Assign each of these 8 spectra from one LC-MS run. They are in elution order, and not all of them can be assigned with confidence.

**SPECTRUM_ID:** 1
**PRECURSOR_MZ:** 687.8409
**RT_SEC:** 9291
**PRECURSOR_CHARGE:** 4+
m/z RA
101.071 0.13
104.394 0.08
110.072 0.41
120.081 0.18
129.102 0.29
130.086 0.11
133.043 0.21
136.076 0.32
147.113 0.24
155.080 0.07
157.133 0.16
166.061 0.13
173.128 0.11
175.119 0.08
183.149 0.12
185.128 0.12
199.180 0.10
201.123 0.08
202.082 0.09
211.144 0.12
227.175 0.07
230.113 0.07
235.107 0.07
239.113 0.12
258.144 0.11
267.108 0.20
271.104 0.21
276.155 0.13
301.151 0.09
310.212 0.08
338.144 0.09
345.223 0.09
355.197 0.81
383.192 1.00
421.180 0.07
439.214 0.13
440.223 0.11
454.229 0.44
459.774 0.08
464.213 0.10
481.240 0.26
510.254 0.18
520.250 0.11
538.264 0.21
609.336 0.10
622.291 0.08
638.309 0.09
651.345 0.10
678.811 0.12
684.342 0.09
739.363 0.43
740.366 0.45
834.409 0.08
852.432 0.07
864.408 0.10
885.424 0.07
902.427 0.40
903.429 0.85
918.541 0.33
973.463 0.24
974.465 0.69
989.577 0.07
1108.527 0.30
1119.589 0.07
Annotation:
m/z 271.10: y2
m/z 481.24: y4
m/z 609.34: y5
m/z 918.54: y8
m/z 459.77: y8²⁺
m/z 989.58: y9
m/z 338.14: b3
m/z 538.26: b5
m/z 651.35: b6
m/z 421.18: b4-H2O
m/z 520.25: b5-H2O
m/z 834.41: b8-H2O
m/z 110.07: H immonium
m/z 133.04: C(cam) immonium
Matches: {"AEHTVISNASC[+57.0215]TTNC[+57.0215]LAPLVKPLHD": 0.90}
Share of listed intensity explained: 18% | Species: Bordetella bronchiseptica | Termini: one end was not made by the enzyme

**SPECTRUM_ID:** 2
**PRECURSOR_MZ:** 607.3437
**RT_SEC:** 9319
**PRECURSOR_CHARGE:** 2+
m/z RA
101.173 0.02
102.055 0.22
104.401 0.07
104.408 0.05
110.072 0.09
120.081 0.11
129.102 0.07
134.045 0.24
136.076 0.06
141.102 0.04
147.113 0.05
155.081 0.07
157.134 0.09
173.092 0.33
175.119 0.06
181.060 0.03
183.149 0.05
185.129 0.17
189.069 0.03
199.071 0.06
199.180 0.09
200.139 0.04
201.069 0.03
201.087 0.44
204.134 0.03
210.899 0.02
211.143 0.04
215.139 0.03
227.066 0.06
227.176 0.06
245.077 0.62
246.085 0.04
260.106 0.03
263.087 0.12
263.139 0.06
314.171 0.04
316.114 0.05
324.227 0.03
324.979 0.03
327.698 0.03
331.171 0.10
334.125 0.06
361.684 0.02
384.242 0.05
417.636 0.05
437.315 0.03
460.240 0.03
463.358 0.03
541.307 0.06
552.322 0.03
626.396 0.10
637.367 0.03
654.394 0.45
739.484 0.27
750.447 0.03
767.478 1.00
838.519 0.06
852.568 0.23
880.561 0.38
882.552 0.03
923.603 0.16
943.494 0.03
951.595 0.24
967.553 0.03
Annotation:
m/z 134.05: y1
m/z 263.09: y2
m/z 334.13: y3
m/z 331.17: b3
m/z 541.31: b5
m/z 654.39: b6
m/z 327.70: b6²⁺
m/z 767.48: b7
m/z 384.24: b7²⁺
m/z 880.56: b8
m/z 951.60: b9
m/z 245.08: y2-H2O
m/z 316.11: y3-H2O
m/z 637.37: b6-NH3
m/z 750.45: b7-NH3
m/z 626.40: a6
m/z 739.48: a7
m/z 852.57: a8
m/z 923.60: a9
m/z 157.13: internal-IA-CO
m/z 173.09: internal-AE-CO
m/z 183.15: internal-PL-CO
m/z 185.13: internal-IA
m/z 199.18: internal-LL-CO
m/z 201.09: internal-AE
m/z 211.14: internal-PL
m/z 227.18: internal-LL
m/z 314.17: internal-IAE
m/z 324.23: internal-PLL
m/z 437.32: internal-PLLI
m/z 102.06: E immonium
Matches: {"SSRPLLIIAED": 0.99}
Share of listed intensity explained: 80% | Species: Bordetella bronchiseptica | Termini: one end was not made by the enzyme

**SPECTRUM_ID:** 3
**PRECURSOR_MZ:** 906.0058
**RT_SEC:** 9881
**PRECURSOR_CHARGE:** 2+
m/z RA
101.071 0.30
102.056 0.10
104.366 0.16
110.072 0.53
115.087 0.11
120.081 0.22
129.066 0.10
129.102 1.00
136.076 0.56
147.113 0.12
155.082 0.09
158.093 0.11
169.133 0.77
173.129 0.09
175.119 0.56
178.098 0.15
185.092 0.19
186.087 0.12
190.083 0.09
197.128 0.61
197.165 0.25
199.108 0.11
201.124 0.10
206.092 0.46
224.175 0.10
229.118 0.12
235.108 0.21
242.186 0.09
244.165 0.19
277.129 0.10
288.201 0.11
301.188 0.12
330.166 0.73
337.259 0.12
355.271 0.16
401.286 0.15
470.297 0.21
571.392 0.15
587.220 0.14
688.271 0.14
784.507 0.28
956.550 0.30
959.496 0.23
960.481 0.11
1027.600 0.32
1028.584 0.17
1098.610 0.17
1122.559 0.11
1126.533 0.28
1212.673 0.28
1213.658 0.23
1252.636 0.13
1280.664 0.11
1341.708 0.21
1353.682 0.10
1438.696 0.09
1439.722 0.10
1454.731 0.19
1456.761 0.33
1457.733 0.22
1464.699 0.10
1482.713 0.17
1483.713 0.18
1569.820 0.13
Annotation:
m/z 175.12: y1
m/z 288.20: y2
m/z 401.29: y3
m/z 571.39: y5
m/z 784.51: y7
m/z 956.55: y9
m/z 1027.60: y10
m/z 1212.67: y12
m/z 1341.71: y13
m/z 1569.82: y15
m/z 242.19: b2
m/z 355.27: b3
m/z 470.30: b4
m/z 158.09: y1-NH3
m/z 1439.72: y14-NH3
m/z 224.18: b2-H2O
m/z 337.26: b3-H2O
m/z 101.07: Q immonium
Matches: {"KLLDQ[+0.9840]GQAGDNVGILLR": 0.55, "KLLDQGQ[+0.9840]AGDNVGILLR": 0.45}
Positional isomers that this scan does not fully resolve.
Species: Bordetella bronchiseptica

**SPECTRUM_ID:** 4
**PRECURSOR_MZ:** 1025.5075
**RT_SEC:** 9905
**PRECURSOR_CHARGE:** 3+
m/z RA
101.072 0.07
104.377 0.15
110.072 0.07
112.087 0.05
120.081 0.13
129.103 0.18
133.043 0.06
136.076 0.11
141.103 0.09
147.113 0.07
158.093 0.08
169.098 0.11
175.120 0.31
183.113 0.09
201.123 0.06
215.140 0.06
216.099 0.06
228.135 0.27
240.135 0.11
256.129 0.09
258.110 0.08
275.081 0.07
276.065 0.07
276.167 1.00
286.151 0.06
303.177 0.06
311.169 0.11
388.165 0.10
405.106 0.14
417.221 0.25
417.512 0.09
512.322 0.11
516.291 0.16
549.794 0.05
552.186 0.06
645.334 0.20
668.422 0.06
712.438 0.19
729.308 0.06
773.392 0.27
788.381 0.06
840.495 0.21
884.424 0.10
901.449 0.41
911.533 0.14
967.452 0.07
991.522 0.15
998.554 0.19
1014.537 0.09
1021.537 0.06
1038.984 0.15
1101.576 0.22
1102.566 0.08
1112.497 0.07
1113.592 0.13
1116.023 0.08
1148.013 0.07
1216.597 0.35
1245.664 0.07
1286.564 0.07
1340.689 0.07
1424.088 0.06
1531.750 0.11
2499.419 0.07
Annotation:
m/z 175.12: y1
m/z 303.18: y2
m/z 417.22: y3
m/z 516.29: y4
m/z 645.33: y5
m/z 773.39: y6
m/z 901.45: y7
m/z 1014.54: y8
m/z 1101.58: y9
m/z 1216.60: y10
m/z 1531.75: y13
m/z 1038.98: y19²⁺
m/z 512.32: b4
m/z 712.44: b6
m/z 840.50: b7
m/z 911.53: b8
m/z 1113.59: b10
m/z 158.09: y1-NH3
m/z 286.15: y2-NH3
m/z 884.42: y7-NH3
m/z 183.11: internal-TV-H2O
m/z 201.12: internal-TV
m/z 215.14: internal-LT
m/z 216.10: internal-TN
m/z 228.14: internal-VQ
m/z 258.11: internal-QE
m/z 101.07: Q immonium
m/z 112.09: R-NH3 immonium
Matches: {"IRELTVQASN[+0.9840]GTNSASDIDSIQQEVNQR": 0.95}
Share of listed intensity explained: 51% | Species: Bordetella bronchiseptica

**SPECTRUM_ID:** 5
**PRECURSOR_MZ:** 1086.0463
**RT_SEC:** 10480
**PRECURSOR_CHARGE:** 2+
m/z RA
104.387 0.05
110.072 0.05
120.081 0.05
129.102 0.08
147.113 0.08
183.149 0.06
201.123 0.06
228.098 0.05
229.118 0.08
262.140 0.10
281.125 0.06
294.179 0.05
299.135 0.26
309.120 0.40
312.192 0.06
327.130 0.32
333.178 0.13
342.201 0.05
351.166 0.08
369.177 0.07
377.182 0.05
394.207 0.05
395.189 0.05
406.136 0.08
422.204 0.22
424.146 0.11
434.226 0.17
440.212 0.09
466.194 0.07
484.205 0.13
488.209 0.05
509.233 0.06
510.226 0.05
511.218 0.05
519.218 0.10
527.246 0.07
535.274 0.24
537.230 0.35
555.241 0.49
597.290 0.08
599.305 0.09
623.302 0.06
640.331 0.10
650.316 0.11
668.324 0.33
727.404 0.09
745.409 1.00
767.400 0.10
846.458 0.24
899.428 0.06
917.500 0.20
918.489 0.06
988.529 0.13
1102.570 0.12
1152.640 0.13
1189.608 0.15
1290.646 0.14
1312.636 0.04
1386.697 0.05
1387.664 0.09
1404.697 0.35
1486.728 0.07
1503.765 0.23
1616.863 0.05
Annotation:
m/z 147.11: y1
m/z 262.14: y2
m/z 333.18: y3
m/z 434.23: y4
m/z 535.27: y5
m/z 745.41: y7
m/z 846.46: y8
m/z 917.50: y9
m/z 988.53: y10
m/z 1102.57: y11
m/z 1189.61: y12
m/z 1290.65: y13
m/z 1404.70: y14
m/z 1503.77: y15
m/z 1616.86: y16
m/z 327.13: b4
m/z 440.21: b5
m/z 555.24: b6
m/z 668.32: b7
m/z 767.40: b8
m/z 129.10: y1-H2O
m/z 727.40: y7-H2O
m/z 1386.70: y14-H2O
m/z 1387.66: y14-NH3
m/z 1486.73: y15-NH3
m/z 309.12: b4-H2O
m/z 422.20: b5-H2O
m/z 537.23: b6-H2O
m/z 650.32: b7-H2O
m/z 299.14: a4
m/z 527.25: a6
m/z 640.33: a7
m/z 201.12: internal-LD-CO
m/z 229.12: internal-LD
m/z 294.18: internal-TPL-H2O
m/z 312.19: internal-TPL
m/z 342.20: internal-LDI
m/z 369.18: internal-D[-18.0106]GTL
m/z 599.31: internal-PLTTAD
Matches: {"AD[-18.0106]GTLDIVNTSNAATPLTTADK": 0.80, "ADGT[-18.0106]LDIVNTSNAATPLTTADK": 0.10}
Positional isomers that this scan does not fully resolve.
Species: Bordetella bronchiseptica

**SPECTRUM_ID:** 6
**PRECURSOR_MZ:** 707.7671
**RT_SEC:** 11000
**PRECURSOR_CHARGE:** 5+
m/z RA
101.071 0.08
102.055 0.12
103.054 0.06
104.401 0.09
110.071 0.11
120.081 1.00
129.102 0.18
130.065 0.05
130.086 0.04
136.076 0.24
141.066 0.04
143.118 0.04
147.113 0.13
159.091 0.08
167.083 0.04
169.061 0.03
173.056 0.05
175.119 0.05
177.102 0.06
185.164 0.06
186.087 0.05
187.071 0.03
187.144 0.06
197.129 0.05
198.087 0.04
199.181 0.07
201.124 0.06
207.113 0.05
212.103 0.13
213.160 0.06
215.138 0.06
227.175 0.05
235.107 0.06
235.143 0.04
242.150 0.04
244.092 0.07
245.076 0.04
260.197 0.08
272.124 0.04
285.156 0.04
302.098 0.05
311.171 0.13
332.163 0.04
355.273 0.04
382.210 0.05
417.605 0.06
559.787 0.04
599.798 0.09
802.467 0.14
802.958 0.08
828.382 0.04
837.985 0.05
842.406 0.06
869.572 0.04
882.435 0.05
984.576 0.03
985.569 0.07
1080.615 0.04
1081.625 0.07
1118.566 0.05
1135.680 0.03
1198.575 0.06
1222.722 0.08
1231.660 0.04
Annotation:
m/z 147.11: y1
m/z 260.20: y2
m/z 187.14: y3²⁺
m/z 869.57: y8
m/z 1135.68: y10
m/z 1222.72: y11
m/z 802.47: y15²⁺
m/z 837.99: y16²⁺
m/z 355.27: b3
m/z 1198.58: b11
m/z 599.80: b11²⁺
m/z 828.38: b16²⁺
m/z 129.10: y1-H2O
m/z 130.09: y1-NH3
m/z 244.09: internal-EGG
m/z 272.12: internal-VGD
m/z 285.16: internal-NVA
m/z 302.10: internal-GDE
m/z 311.17: internal-PNV
m/z 382.21: internal-APNV
m/z 101.07: Q immonium
m/z 102.06: E immonium
m/z 110.07: H immonium
m/z 120.08: F immonium
Matches: {"KLIHDQGM[+15.9949]STAVGDEGGFAPNVASHEAAIQLILK via the M+1 peak": 0.90}
Share of listed intensity explained: 54% | Species: Bordetella bronchiseptica

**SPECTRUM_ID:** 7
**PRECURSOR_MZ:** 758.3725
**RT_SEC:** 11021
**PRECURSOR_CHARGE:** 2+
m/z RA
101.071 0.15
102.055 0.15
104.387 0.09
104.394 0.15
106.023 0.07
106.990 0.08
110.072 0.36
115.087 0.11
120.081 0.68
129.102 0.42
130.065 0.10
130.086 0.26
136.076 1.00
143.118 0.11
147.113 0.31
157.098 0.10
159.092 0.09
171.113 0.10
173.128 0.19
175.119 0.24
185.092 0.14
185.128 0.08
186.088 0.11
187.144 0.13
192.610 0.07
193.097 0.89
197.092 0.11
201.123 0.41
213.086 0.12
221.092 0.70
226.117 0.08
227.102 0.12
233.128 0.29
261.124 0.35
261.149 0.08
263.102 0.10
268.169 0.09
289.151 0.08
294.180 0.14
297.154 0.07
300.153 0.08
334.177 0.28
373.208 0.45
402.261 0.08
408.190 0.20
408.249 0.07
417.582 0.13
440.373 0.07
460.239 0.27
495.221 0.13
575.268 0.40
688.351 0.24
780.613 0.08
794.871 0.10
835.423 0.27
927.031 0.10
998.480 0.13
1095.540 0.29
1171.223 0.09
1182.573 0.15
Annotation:
m/z 147.11: y1
m/z 373.21: y3
m/z 460.24: y4
m/z 575.27: y5
m/z 688.35: y6
m/z 835.42: y7
m/z 998.48: y8
m/z 1095.54: y9
m/z 1182.57: y10
m/z 221.09: b2
m/z 334.18: b3
m/z 129.10: y1-H2O
m/z 130.09: y1-NH3
m/z 193.10: a2
m/z 157.10: internal-SP-CO
m/z 173.13: internal-LS-CO
m/z 185.09: internal-SP
m/z 201.12: internal-LS
m/z 227.10: internal-PE
m/z 233.13: internal-PY-CO
m/z 261.12: internal-PY
m/z 408.19: internal-PYF
m/z 495.22: internal-SPYF
m/z 102.06: E immonium
m/z 120.08: F immonium
m/z 136.08: Y immonium
Matches: {"GYLSPYFIN[+0.9840]SPEK": 0.99}
Share of listed intensity explained: 70% | Species: Bordetella bronchiseptica

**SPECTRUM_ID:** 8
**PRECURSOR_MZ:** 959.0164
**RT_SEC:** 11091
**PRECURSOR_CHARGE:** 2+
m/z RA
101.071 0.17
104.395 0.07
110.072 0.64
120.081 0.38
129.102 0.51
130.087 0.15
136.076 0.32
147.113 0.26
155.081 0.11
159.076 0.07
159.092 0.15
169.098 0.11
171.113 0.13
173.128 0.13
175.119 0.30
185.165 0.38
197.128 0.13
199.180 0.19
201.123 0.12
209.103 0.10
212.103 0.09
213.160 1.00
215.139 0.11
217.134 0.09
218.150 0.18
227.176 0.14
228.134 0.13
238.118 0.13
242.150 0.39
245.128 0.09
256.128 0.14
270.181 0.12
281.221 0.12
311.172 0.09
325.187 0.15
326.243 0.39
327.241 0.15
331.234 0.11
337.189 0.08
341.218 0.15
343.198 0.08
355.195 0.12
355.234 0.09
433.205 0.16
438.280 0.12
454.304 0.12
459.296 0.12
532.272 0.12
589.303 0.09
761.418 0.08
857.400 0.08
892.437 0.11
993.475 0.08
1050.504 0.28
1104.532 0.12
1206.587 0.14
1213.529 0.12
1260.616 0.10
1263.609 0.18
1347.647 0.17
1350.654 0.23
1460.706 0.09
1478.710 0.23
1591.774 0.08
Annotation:
m/z 147.11: y1
m/z 218.15: y2
m/z 331.23: y3
m/z 459.30: y4
m/z 892.44: y7
m/z 993.48: y8
m/z 1050.50: y9
m/z 1206.59: y11
m/z 1263.61: y12
m/z 1350.65: y13
m/z 1478.71: y15
m/z 1591.77: y16
m/z 213.16: b2
m/z 326.24: b3
m/z 129.10: y1-H2O
m/z 130.09: y1-NH3
m/z 201.12: y2-NH3
m/z 1460.71: y15-H2O
m/z 185.17: a2
m/z 242.15: internal-LGA
m/z 341.22: internal-VQL
m/z 355.23: internal-ILGA
m/z 101.07: Q immonium
Matches: {"VLILGASGGVGTC[+71.0371]C[+57.0215]VQLAK": 0.75}

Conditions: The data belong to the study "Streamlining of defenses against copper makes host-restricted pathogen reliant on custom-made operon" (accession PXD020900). Species sampled: Bordetella bronchiseptica. The study examines how Bordetella species cope with copper excess. Bacteria grown in Stainer-Scholte medium with or without 2 mM CuSO4 were analysed by shotgun proteomics of soluble and insoluble fractions to find copper-induced proteins. Experimental condition: material: cells; medium: Stainer-Scholte medium. Proteins were digested with trypsin. For these measurements the instrument was Q Exactive.